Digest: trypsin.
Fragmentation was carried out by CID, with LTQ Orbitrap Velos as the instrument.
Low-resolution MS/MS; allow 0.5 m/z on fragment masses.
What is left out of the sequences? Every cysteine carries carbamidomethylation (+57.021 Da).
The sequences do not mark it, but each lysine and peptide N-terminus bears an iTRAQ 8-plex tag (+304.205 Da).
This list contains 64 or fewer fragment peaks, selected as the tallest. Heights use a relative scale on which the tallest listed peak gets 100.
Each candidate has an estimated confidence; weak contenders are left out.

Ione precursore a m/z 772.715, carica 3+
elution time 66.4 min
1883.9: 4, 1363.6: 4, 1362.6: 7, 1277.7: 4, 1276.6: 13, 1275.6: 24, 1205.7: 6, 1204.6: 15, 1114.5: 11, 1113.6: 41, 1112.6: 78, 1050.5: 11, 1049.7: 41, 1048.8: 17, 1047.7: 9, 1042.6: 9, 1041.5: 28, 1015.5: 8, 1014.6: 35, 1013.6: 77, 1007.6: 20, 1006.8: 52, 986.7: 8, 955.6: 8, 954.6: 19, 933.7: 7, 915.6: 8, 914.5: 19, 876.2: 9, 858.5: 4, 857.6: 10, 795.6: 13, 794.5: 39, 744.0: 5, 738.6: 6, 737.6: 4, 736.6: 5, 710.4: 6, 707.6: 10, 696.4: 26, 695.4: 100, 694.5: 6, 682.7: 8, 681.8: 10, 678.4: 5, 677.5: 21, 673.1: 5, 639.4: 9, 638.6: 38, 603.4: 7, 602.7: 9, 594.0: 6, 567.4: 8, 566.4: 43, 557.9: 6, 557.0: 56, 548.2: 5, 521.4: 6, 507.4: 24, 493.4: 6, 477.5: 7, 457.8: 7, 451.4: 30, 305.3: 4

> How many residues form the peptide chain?
A total of 14 residues.

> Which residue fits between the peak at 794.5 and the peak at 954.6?
The spacing comes out at 160.1. That corresponds to cysteine (C) with carbamidomethylation, residue mass 160.0.

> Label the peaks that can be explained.
451.4 y(1) +K; 566.4 y(2) +D; 695.4 y(3) +E; 794.5 y(4) +V; 954.6 y(5) +C; 1041.5 y(6) +S; 521.4 y(6)++; 1204.6 y(7) +Y; 602.7 y(7)++; 710.4 b(3) +EM(ox)E; 857.6 b(4) +F; 914.5 b(5) +G; 457.8 b(5)++; 1013.6 b(6) +V; 507.4 b(6)++; 1112.6 b(7) +V; 557.0 b(7)++; 1275.6 b(8) +Y; 638.6 b(8)++; 1362.6 b(9) +S; 681.8 b(9)++; 876.2 b(12)++ +CVE; 677.5 y(3)-H2O; 594.0 y(7)-H2O++; 567.4 y(2) iso1; 696.4 y(3) iso1; 795.6 y(4) iso1; 858.5 b(4) iso1; 915.6 b(5) iso1; 955.6 y(5) iso1; 1014.6 b(6) iso1; 1042.6 y(6) iso1; 1113.6 b(7) iso1; 1205.7 y(7) iso1; 1276.6 b(8) iso1; 1363.6 b(9) iso1

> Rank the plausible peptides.
EM(ox)EFGVVYSCVEDK
Confidence in the match: 99%

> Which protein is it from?
Inositol monophosphatase 1 (Impa1, P97697, Rattus norvegicus), residues 116 to 129.